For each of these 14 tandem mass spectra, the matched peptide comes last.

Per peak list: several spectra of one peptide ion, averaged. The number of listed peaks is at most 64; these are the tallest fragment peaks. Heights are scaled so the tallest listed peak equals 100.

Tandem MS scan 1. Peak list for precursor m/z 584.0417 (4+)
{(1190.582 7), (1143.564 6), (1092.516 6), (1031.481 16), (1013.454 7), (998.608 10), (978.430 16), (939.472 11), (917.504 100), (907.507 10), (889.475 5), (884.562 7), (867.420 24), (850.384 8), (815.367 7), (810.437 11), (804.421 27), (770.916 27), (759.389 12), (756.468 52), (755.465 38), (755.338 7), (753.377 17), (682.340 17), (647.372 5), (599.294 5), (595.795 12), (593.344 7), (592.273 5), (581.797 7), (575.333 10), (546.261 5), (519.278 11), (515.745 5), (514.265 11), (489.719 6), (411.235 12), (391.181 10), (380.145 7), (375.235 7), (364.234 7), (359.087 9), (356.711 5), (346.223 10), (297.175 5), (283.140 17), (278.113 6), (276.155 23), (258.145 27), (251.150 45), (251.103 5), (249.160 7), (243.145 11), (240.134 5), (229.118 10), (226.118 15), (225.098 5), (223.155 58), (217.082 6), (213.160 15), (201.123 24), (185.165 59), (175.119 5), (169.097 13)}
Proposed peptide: VIKN(deam)HFASEYIYNAYKDEK
Confidence in the match: confident
PTMs: deamidation on N4; Chemical formula: C108H157N25O33; Monoisotopic mass: 2332.1376 Da; Source protein: Bifunctional aldehyde-alcohol dehydrogenase AdhE (adhE, P0A9Q7)
Annotation:
m/z 185.165: a2+
m/z 258.145: y2-H2O+
m/z 867.420: y7+
m/z 276.155: y2+
m/z 753.377: y6+
m/z 682.340: y5+
m/z 213.160: b2+
m/z 595.795: b10++
m/z 514.265: b9++
m/z 519.278: y4+
m/z 575.333: b5-H2O+
m/z 391.181: y3+
m/z 1013.454: y8-NH3+
m/z 380.145: int(SEY)
m/z 593.344: b5+
m/z 1190.582: b10+
m/z 1143.564: y9+
m/z 297.175: b5++
m/z 515.745: y8++

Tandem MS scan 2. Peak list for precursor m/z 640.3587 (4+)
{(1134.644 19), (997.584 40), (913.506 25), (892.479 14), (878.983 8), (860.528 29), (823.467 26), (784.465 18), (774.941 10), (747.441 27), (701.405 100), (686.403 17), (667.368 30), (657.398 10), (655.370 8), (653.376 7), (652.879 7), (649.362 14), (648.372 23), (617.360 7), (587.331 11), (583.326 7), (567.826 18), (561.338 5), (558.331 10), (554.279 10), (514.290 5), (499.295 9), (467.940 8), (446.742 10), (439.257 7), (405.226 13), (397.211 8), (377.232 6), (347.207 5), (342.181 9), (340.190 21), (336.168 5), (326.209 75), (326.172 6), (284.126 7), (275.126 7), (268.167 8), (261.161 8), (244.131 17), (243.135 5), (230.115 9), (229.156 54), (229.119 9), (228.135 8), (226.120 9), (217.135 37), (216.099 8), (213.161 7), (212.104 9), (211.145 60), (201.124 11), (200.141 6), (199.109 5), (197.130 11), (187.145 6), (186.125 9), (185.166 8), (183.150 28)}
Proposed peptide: VPELFVVEPFPAVHHLVSTITAR
Confidence in the match: confident
PTMs: none; Chemical formula: C121H188N30O31; Monoisotopic mass: 2557.4057 Da
Annotation:
m/z 701.405: y13++
m/z 997.584: y9+
m/z 860.528: y8+
m/z 747.441: y7+
m/z 823.467: y15++
m/z 913.506: b8+
m/z 648.372: y6+
m/z 340.190: int(PEL)
m/z 1134.644: y10+
m/z 567.826: y10++
m/z 784.465: b7+
m/z 405.226: int(PAVH)
m/z 197.130: b2+
m/z 201.124: int(VE-CO)
m/z 774.941: y14++
m/z 499.295: y9++
m/z 342.181: int(PFP)
m/z 229.119: int(VE)
m/z 185.166: int(LV-CO)
m/z 878.983: y16-H2O++
m/z 467.940: y13+++
m/z 268.167: int(PAV)
m/z 655.370: int(PAVHHL)
m/z 261.161: int(LF)
m/z 653.376: y12++ isotope
m/z 652.879: y12++
m/z 275.126: int(HH)
m/z 213.161: int(LV)
m/z 617.360: y11++
m/z 439.257: b4+
m/z 326.172: b3+
m/z 561.338: y5+
m/z 243.135: int(EL)
m/z 347.207: y3+

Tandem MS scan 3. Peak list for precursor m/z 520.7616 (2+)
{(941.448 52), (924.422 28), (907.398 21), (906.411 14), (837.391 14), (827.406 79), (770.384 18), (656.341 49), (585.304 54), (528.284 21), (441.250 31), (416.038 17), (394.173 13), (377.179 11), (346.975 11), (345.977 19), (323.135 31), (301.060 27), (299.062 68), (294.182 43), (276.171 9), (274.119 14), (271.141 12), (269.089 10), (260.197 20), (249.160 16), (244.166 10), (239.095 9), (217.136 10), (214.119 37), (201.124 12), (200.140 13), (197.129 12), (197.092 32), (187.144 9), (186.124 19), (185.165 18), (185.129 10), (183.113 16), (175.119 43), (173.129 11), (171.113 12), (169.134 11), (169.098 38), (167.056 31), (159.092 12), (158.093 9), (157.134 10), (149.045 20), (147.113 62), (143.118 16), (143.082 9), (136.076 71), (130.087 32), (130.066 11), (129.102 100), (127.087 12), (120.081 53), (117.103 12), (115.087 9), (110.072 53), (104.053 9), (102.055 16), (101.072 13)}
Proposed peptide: VNGNAGSFFK
Confidence in the match: confident
PTMs: none; Chemical formula: C47H69N13O14; Monoisotopic mass: 1039.5087 Da; Source protein: UDP-N-acetylenolpyruvoylglucosamine reductase (murB, P08373)
Annotation:
m/z 129.102: y1-H2O+
m/z 827.406: y8+
m/z 147.113: y1+
m/z 585.304: y5+
m/z 120.081: imm F
m/z 941.448: y9+
m/z 656.341: y6+
m/z 294.182: y2+
m/z 214.119: b2+
m/z 130.087: y1-NH3+
m/z 197.092: b2-NH3+
m/z 441.250: y3+
m/z 924.422: y9-NH3+
m/z 528.284: y4+
m/z 186.124: a2+
m/z 770.384: y7+
m/z 271.141: b3+
m/z 377.179: y7-NH3++
m/z 276.171: y2-H2O+

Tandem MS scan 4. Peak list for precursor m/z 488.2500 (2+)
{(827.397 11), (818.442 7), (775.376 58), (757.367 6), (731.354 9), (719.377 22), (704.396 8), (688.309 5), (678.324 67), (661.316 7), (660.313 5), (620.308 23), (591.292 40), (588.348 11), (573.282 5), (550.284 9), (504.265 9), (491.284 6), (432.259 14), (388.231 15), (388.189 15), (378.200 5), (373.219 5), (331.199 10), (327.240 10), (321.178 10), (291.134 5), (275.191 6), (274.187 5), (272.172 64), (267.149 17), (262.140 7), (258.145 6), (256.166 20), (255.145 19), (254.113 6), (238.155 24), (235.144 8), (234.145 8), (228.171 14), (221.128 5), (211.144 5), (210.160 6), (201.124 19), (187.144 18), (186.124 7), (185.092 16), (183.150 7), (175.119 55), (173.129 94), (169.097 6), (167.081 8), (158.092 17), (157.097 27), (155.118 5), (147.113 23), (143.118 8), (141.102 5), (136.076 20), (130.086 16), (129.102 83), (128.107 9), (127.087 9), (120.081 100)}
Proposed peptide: TVPSSMTPR
Confidence in the match: confident
PTMs: none; Chemical formula: C40H70N12O14S; Monoisotopic mass: 974.4855 Da; Source protein: Polyamine export protein (paeA, P0AE45)
Annotation:
m/z 173.129: a2+
m/z 678.324: y6+
m/z 272.172: y2+
m/z 775.376: y7+
m/z 175.119: y1+
m/z 591.292: y5+
m/z 157.097: int(PS-CO)
m/z 255.145: y2-NH3+
m/z 201.124: b2+
m/z 158.092: y1-NH3+
m/z 185.092: int(PS)
m/z 388.189: y7++
m/z 167.081: int(PS-H2O)
m/z 757.367: y7-H2O+
m/z 373.219: y3+
m/z 573.282: y5-H2O+
m/z 660.313: y6-H2O+

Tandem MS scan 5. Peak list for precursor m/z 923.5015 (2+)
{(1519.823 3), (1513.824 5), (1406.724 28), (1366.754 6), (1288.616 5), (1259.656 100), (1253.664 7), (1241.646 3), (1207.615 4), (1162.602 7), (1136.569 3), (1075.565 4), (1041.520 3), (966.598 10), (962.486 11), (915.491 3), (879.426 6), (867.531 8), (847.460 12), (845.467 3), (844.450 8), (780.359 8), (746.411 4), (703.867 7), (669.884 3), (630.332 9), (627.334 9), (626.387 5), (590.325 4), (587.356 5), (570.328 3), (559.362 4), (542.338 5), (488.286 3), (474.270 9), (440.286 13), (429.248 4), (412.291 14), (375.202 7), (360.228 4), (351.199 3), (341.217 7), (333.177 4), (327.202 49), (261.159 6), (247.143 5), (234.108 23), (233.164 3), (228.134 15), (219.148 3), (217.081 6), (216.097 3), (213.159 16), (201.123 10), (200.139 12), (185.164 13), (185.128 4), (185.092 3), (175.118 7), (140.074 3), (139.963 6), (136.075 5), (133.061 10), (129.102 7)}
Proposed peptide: VLGDKIQLVGDDLFVTN
Confidence in the match: confident
PTMs: none; Chemical formula: C83H136N20O27; Monoisotopic mass: 1844.9884 Da; Source protein: Enolase (eno, P0A6P9)
Annotation:
m/z 234.108: y2+
m/z 213.159: b2+
m/z 185.164: a2+
m/z 966.598: b9+
m/z 133.061: y1+
m/z 627.334: b12++
m/z 867.531: b8+
m/z 1253.664: b12+
m/z 341.217: int(QLV)
m/z 217.081: y2-NH3+
m/z 1366.754: b13+
m/z 1513.824: b14+
m/z 626.387: b6+
m/z 333.177: y3+
m/z 360.228: int(LFV)
m/z 216.097: y2-H2O+

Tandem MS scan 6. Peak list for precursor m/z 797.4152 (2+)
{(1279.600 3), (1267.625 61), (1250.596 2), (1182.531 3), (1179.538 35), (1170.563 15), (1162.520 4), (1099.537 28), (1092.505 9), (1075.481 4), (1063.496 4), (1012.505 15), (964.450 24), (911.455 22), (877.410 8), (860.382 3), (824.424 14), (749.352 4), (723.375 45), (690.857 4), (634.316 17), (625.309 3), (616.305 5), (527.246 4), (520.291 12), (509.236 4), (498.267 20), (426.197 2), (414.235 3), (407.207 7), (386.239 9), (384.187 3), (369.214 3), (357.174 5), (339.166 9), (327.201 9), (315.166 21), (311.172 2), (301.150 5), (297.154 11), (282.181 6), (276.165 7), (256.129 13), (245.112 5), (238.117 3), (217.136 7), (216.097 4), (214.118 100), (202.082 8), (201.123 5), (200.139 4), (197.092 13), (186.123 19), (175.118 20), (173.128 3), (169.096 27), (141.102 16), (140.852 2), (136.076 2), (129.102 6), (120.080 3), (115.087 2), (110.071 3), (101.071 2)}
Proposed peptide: VNLPASTSTPQPRPE
Confidence in the match: confident
PTMs: none; Chemical formula: C68H112N20O24; Monoisotopic mass: 1592.8158 Da; Source protein: Biopolymer transport protein ExbD (exbD, P0ABV2)
Annotation:
m/z 214.118: b2+
m/z 1267.625: y12+
m/z 723.375: y6+
m/z 1099.537: y10+
m/z 169.096: int(PA)
m/z 911.455: y8+
m/z 498.267: y4+
m/z 186.123: a2+
m/z 634.316: y12++
m/z 141.102: int(PA-CO)
m/z 1170.563: y11+
m/z 1012.505: y9+
m/z 824.424: y7+
m/z 197.092: b2-NH3+
m/z 256.129: int(PAS)
m/z 327.201: b3+
m/z 282.181: int(LPA)
m/z 357.174: int(PAST)
m/z 245.112: y2+
m/z 690.857: y13++
m/z 369.214: int(LPAS)
m/z 238.117: int(PAS-H2O)
m/z 625.309: y12-H2O++
m/z 384.187: y3-NH3+
m/z 1250.596: y12-NH3+
m/z 101.071: imm Q

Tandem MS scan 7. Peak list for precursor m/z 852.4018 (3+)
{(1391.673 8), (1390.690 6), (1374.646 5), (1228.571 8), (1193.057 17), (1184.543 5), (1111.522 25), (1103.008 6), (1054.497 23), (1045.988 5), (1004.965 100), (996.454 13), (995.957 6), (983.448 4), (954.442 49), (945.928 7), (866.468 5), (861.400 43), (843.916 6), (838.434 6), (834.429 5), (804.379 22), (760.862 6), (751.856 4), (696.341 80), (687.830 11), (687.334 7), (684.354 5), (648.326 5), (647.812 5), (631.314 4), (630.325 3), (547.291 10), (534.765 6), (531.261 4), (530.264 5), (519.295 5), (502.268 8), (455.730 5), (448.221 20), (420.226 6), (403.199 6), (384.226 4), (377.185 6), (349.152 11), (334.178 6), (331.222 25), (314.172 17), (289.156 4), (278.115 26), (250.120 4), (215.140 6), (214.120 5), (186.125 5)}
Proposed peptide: VAYNVTWNSEPPESAPEHTDRR
Confidence in the match: confident
PTMs: none; Chemical formula: C110H163N33O38; Monoisotopic mass: 2554.1837 Da; Source protein: Uncharacterized protein YdiY (ydiY, P76206)
Annotation:
m/z 1004.965: b18++
m/z 696.341: y12++
m/z 954.442: y16++
m/z 861.400: y15++
m/z 278.115: int(YN)
m/z 1111.522: y19++
m/z 331.222: y2+
m/z 1054.497: y18++
m/z 804.379: y14++
m/z 448.221: b4+
m/z 1193.057: y20++
m/z 996.454: b18-NH3++
m/z 687.830: y12-NH3++
m/z 349.152: int(AYN)
m/z 547.291: b5+
m/z 1228.571: y21++
m/z 1391.673: y12+
m/z 687.334: y12-H2O++
m/z 945.928: y16-NH3++
m/z 760.862: y13++
m/z 334.178: b3+
m/z 995.957: b18-H2O++
m/z 377.185: int(YNV)
m/z 420.226: a4+
m/z 1103.008: y19-NH3++
m/z 534.765: y9++
m/z 519.295: a5+
m/z 186.125: int(NV-CO)
m/z 214.120: int(NV)
m/z 1184.543: y20-NH3++
m/z 455.730: y7++
m/z 684.354: y5+
m/z 530.264: b5-NH3+
m/z 1045.988: y18-NH3++
m/z 1374.646: y12-NH3+
m/z 647.812: y11++
m/z 631.314: b6-NH3+
m/z 751.856: y13-H2O++
m/z 250.120: int(YN-CO)
m/z 630.325: b6-H2O+

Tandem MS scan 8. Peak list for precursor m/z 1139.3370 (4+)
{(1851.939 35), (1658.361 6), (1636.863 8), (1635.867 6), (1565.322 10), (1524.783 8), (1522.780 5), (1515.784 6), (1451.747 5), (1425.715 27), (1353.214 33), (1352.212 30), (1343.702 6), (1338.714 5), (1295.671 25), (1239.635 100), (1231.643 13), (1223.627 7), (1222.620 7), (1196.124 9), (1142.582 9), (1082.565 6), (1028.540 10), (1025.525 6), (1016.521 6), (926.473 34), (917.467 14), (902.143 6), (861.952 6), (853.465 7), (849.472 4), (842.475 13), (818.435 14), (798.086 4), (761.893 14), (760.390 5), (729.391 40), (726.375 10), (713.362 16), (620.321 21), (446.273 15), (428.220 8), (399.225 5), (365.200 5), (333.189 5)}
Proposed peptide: VTGGLHQRPEYNVALSEPTLDLAQLPTEVWPNGELPADLASR
Confidence in the match: probable
PTMs: none; Chemical formula: C202H317N55O65; Monoisotopic mass: 4553.3191 Da; Source protein: Inorganic triphosphatase (ygiF, P30871)
Annotation:
m/z 1239.635: y12+
m/z 729.391: y7+
m/z 1851.939: b17+
m/z 926.473: b17++
m/z 1352.212: b25++
m/z 1425.715: y13+
m/z 1295.671: b24++
m/z 620.321: y12++
m/z 713.362: y13++
m/z 446.273: y4+
m/z 917.467: b17-H2O++
m/z 761.893: b14++
m/z 818.435: b15++
m/z 1231.643: b23++
m/z 842.475: y8+
m/z 1565.322: b29++
m/z 726.375: b13++
m/z 1028.540: y10+
m/z 1196.124: b22++
m/z 1142.582: y11+
m/z 1524.783: y14+
m/z 428.220: int(DLAQ)
m/z 1636.863: b15+ isotope
m/z 1223.627: y12-NH3+ isotope
m/z 1222.620: y12-NH3+
m/z 1025.525: b19++
m/z 861.952: b16++
m/z 1515.784: b28++
m/z 1635.867: b15+
m/z 1016.521: b19-H2O++
m/z 1082.565: y20++
m/z 1343.702: b25-NH3++
m/z 1658.361: b30++
m/z 1451.747: b13+
m/z 365.200: y7++
m/z 1522.780: b14+
m/z 333.189: y3+
m/z 849.472: b8+

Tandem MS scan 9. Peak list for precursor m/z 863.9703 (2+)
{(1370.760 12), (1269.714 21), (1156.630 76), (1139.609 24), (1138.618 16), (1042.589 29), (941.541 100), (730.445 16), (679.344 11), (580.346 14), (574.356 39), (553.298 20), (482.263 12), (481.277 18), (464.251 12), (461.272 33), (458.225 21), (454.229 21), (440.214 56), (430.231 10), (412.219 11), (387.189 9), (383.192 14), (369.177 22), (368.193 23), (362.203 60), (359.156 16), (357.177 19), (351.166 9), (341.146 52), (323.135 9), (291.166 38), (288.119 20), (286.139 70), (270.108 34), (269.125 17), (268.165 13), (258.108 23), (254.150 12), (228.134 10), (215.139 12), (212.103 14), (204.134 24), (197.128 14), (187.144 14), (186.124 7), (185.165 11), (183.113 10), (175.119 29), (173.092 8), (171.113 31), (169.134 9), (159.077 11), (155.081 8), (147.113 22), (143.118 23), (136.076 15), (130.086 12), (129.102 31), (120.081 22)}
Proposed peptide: VADATINTPNGVLVASGK
Confidence in the match: confident
PTMs: none; Chemical formula: C74H127N21O26; Monoisotopic mass: 1725.9261 Da; Source protein: Ribosome-associated inhibitor A (raiA, P0AD49)
Annotation:
m/z 941.541: y10+
m/z 1156.630: y12+
m/z 286.139: b3+
m/z 362.203: y4+
m/z 440.214: b5-H2O+
m/z 574.356: y6+
m/z 291.166: y3+
m/z 270.108: int(DAT-H2O)
m/z 461.272: y5+
m/z 129.102: y1-H2O+
m/z 171.113: b2+
m/z 1042.589: y11+
m/z 1139.609: y12-NH3+
m/z 204.134: y2+
m/z 143.118: a2+
m/z 368.193: int(PNGV)
m/z 258.108: int(ADA)
m/z 147.113: y1+
m/z 1269.714: y13+
m/z 458.225: b5+
m/z 553.298: b6-H2O+
m/z 288.119: int(DAT)
m/z 357.177: b4+
m/z 481.277: int(PNGVL)
m/z 269.125: int(PNG)
m/z 359.156: int(ADAT)
m/z 730.445: y8+
m/z 1138.618: y12-H2O+
m/z 580.346: int(PNGVLV)
m/z 187.144: int(TI-CO)
m/z 197.128: int(TI-H2O)
m/z 212.103: int(PN)
m/z 130.086: y1-NH3+
m/z 215.139: int(TI)
m/z 1370.760: y14+
m/z 159.077: int(AS)
m/z 430.231: a5+
m/z 228.134: int(IN)
m/z 173.092: int(AT)
m/z 155.081: int(AT-H2O)
m/z 186.124: y2-H2O+

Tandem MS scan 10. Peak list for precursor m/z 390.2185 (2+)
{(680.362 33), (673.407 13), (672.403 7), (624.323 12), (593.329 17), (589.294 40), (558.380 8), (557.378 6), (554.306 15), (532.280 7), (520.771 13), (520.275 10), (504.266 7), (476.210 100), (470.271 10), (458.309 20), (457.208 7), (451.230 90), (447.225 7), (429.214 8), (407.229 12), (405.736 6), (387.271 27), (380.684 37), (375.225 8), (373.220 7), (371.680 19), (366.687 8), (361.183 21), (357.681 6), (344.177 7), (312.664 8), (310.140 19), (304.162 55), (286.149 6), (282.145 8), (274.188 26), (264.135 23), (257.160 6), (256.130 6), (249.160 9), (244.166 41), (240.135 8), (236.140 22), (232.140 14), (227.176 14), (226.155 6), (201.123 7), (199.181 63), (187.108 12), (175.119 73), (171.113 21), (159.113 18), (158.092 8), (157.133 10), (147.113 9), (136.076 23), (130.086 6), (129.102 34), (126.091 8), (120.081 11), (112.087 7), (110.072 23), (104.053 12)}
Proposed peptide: VSSVYPK
Confidence in the match: confident
PTMs: none; Chemical formula: C36H58N8O11; Monoisotopic mass: 778.4225 Da; Source protein: Probable HTH-type transcriptional regulator LrhA (lrhA, P36771)
Annotation:
m/z 244.166: y2+
m/z 129.102: y1-H2O+
m/z 680.362: y6+
m/z 136.076: imm Y
m/z 159.113: a2+
m/z 593.329: y5+
m/z 407.229: y3+
m/z 187.108: b2+
m/z 147.113: y1+
m/z 256.130: b3-H2O+
m/z 130.086: y1-NH3+
m/z 226.155: y2-H2O+

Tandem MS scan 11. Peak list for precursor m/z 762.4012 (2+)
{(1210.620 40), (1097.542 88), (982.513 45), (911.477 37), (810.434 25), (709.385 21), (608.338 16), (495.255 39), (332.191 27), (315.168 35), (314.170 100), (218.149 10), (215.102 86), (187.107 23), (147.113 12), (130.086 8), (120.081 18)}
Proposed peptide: VDVLDATTTLYNAK
Confidence in the match: confident
PTMs: none; Chemical formula: C67H110N16O24; Monoisotopic mass: 1522.7879 Da; Source protein: Outer membrane protein TolC (tolC, P02930)
Annotation:
m/z 314.170: b3+
m/z 1097.542: y10+
m/z 215.102: b2+
m/z 982.513: y9+
m/z 1210.620: y11+
m/z 495.255: y4+
m/z 911.477: y8+
m/z 315.168: y3-NH3+
m/z 332.191: y3+
m/z 810.434: y7+
m/z 187.107: a2+
m/z 709.385: y6+
m/z 608.338: y5+
m/z 147.113: y1+
m/z 218.149: y2+
m/z 130.086: y1-NH3+

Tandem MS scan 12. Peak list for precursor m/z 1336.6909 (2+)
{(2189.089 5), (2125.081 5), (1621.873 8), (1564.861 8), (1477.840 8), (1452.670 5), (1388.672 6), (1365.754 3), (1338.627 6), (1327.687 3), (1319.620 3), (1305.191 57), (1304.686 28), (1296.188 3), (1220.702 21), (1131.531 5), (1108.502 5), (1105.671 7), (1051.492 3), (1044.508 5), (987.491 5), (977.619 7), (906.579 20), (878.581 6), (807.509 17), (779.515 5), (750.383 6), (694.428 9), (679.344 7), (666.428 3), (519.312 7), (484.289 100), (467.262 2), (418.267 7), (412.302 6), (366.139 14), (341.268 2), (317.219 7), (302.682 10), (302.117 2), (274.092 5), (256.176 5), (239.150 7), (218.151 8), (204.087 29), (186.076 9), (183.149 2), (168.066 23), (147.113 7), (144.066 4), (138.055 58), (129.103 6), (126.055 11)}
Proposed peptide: VRIDPIIVAQDGSLSGPGM(ox)AC(cam)TTVAK
Confidence in the match: confident
PTMs: oxidation on M19 and carbamidomethylation on C21; Chemical formula: C113H194N32O38S2; Monoisotopic mass: 2671.3673 Da; Source protein: Endolytic peptidoglycan transglycosylase RlpA (rlpA, P10100)
Annotation:
m/z 484.289: b4+
m/z 1305.191: parent-CH4SO++ isotope
m/z 1304.686: parent-CH4SO++
m/z 1220.702: b11+
m/z 906.579: b8+
m/z 807.509: b7+
m/z 694.428: b6+
m/z 1477.840: b14+
m/z 218.151: y2+
m/z 1621.873: b16+
m/z 1564.861: b15+
m/z 239.150: b2-NH3+
m/z 679.344: y6+
m/z 418.267: y4+
m/z 977.619: b9+
m/z 1105.671: b10+
m/z 147.113: y1+
m/z 519.312: y5+
m/z 317.219: y3+
m/z 129.103: y1-H2O+
m/z 878.581: a8+
m/z 750.383: y7+
m/z 1388.672: y15-CH4SO+
m/z 779.515: a7+
m/z 256.176: b2+
m/z 1452.670: y15+
m/z 2125.081: y22-CH4SO+
m/z 1044.508: y11-CH4SO+
m/z 987.491: y10-CH4SO+
m/z 1108.502: y11+
m/z 2189.089: y22+
m/z 1327.687: parent-H2O++
m/z 1051.492: y10+
m/z 666.428: a6+
m/z 467.262: b4-NH3+
m/z 341.268: a3+
m/z 302.117: int(PGM(ox))

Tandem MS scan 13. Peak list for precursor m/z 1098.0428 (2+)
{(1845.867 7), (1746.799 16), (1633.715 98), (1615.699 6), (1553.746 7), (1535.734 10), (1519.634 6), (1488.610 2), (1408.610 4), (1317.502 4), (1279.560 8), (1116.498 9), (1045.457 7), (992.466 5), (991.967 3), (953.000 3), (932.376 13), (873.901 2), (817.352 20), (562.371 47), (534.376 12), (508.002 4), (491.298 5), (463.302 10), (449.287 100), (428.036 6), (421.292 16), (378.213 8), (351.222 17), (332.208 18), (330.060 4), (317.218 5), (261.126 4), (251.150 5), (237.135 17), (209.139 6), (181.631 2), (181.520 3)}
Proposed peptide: VLHVIPQEYAIDY(ph)QEGIK
Confidence in the match: confident
PTMs: phosphorylation on Y13; Chemical formula: C98H152N23O32P; Monoisotopic mass: 2194.0711 Da; Source protein: Cell division protein FtsA (ftsA, P0ABH0)
Annotation:
m/z 449.287: b4+
m/z 1633.715: y13+
m/z 562.371: b5+
m/z 817.352: y6+
m/z 332.208: b3-H2O+
m/z 237.135: int(HV)
m/z 1746.799: y14+
m/z 421.292: a4+
m/z 932.376: y7+
m/z 534.376: a5+
m/z 463.302: int(LHVI)
m/z 1116.498: y9+
m/z 1279.560: y10+
m/z 1845.867: y15+
m/z 1045.457: y8+
m/z 209.139: int(HV-CO)
m/z 1615.699: y13-H2O+
m/z 1519.634: y12-NH3+
m/z 317.218: y3+
m/z 251.150: int(LH)
m/z 992.466: y16++ isotope
m/z 1408.610: y11+
m/z 991.967: y16++
m/z 873.901: y14++

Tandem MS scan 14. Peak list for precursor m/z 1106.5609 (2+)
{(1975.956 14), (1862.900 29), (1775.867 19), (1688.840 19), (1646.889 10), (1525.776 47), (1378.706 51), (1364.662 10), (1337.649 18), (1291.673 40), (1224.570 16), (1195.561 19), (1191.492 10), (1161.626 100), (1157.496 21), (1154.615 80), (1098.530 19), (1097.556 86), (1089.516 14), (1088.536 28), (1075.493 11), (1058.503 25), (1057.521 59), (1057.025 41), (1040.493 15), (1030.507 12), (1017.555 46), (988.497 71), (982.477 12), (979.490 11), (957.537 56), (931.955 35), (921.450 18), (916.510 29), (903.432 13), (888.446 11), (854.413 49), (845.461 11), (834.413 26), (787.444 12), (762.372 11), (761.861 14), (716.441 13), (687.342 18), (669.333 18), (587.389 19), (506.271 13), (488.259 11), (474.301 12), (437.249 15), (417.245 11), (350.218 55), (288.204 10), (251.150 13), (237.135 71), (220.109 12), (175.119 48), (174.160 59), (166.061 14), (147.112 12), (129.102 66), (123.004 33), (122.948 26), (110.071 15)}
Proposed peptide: VHLSSYFSHHTAEELSLVR
Confidence in the match: confident
PTMs: none; Chemical formula: C99H150N28O30; Monoisotopic mass: 2211.1073 Da; Source protein: Nitrite reductase (NADH) large subunit (nirB, P08201)
Annotation:
m/z 1097.556: parent-H2O++
m/z 1154.615: y10+
m/z 237.135: b2+
m/z 988.497: y17++
m/z 1057.521: y18++ isotope
m/z 350.218: b3+
m/z 1378.706: y12+
m/z 175.119: y1+
m/z 1525.776: y13+
m/z 1017.555: y9+
m/z 1057.025: y18++
m/z 1291.673: y11+
m/z 931.955: y16++
m/z 916.510: y8+
m/z 1862.900: y16+
m/z 834.413: b7+
m/z 1058.503: b9+
m/z 1688.840: y14+
m/z 1195.561: b10+
m/z 1775.867: y15+
m/z 587.389: y5+
m/z 669.333: b6-H2O+
m/z 921.450: b8+
m/z 687.342: b6+
m/z 437.249: b4+
m/z 1040.493: b9-H2O+
m/z 110.071: imm H
m/z 506.271: b5-H2O+
m/z 251.150: int(HL)
m/z 903.432: b8-H2O+
m/z 474.301: y4+
m/z 1030.507: a9+
m/z 888.446: y15++
m/z 979.490: y17-H2O++

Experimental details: Organism(s): Escherichia coli. Peptides were fragmented with HCD.